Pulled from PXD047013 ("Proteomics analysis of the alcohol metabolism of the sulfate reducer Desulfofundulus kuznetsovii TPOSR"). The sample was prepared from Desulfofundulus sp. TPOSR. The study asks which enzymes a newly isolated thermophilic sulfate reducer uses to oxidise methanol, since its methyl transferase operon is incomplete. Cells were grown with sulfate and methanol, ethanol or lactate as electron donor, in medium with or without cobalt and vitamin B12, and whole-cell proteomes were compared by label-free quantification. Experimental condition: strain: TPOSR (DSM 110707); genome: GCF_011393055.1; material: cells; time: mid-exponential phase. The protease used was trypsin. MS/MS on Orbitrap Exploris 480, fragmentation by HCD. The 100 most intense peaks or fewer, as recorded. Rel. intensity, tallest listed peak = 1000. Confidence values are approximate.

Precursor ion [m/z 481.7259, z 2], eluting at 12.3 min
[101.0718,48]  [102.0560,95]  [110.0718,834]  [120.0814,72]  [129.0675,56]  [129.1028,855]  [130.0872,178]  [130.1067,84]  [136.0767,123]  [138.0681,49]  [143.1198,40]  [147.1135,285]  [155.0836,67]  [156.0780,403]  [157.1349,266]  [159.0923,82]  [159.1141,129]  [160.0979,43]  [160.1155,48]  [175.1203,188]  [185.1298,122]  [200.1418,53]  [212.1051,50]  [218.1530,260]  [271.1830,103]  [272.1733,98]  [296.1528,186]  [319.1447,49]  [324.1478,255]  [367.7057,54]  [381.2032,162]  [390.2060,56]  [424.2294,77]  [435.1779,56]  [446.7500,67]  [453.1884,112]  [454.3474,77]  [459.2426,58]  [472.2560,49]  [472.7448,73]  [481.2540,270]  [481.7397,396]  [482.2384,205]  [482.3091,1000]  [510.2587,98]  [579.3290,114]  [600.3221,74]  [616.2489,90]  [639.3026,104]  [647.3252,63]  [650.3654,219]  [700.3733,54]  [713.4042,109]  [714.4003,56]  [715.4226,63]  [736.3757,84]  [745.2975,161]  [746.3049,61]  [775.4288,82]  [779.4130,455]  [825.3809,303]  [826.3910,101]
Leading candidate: HWEYEAK
Assignment confidence: 99%
Other contenders: -
Elemental formula: C45H59N11O13; Error: +8.2 ppm; Bonds covered: 6 of 6; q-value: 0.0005; Measured neutral mass: 961.437 Da; Order taken from the database: none
Marked peaks: 147.1135: y1 | 218.1530: y2 | 510.2587: y4 | 639.3026: y5 | 825.3809: y6 | 324.1478: b2 | 453.1884: b3 | 616.2489: b4 | 745.2975: b5 | 129.1028: y1-H2O | 130.0872: y1-NH3 | 200.1418: y2-H2O | 435.1779: b3-H2O | 296.1528: a2 | 102.0560: imm(E) | 110.0718: imm(H) | 136.0767: imm(Y) | 159.0923: imm(W) | 130.1067: y1-H2O isotope | 746.3049: b5 isotope | 826.3910: y6 isotope